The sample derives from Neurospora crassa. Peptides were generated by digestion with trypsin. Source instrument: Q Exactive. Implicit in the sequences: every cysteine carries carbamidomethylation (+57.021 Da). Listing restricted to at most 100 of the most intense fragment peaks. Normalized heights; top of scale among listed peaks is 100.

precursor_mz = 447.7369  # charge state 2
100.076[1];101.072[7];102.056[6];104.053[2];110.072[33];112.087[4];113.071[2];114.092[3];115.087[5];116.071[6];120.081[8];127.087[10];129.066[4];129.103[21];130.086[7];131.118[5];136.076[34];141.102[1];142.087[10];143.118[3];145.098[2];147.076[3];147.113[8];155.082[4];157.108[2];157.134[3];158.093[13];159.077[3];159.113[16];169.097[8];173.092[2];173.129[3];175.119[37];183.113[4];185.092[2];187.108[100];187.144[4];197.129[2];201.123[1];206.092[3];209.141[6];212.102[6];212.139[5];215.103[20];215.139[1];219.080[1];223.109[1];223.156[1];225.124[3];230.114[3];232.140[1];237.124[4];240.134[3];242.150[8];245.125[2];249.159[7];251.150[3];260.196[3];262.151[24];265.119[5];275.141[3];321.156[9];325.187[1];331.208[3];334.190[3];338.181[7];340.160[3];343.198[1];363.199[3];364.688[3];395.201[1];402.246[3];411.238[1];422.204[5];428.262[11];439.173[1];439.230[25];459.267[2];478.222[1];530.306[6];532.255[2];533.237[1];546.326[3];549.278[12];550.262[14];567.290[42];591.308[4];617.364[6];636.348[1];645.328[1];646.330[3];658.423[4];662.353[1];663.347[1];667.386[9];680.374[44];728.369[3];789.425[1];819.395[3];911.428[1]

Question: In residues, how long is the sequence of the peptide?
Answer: 7 amino acid residues.

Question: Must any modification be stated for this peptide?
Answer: No, none to report.

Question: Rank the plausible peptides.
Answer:
1. DVIQTYR | 0.99

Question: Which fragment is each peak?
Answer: y1+ (175.12), y2+ (338.18), y3+ (439.23), y4+ (567.29), y5+ (680.37), b2+ (215.10), y1-H2O+ (157.11), y1-NH3+ (158.09), y2-NH3+ (321.16), y3-NH3+ (422.20), y4-H2O+ (549.28), y4-NH3+ (550.26), y4-H2O++ (275.14), y5-NH3+ (663.35), a2+ (187.11), QT-H2O internal (212.10), QT internal (230.11), TY-CO internal (237.12), IQ internal (242.15), TY internal (265.12), IQT-H2O internal (325.19), IQT internal (343.20), imm Q (101.07), imm R-NH3 (112.09), imm Y (136.08)

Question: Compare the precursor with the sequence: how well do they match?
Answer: Theoretical m/z 447.7376; mass error -1.6 ppm.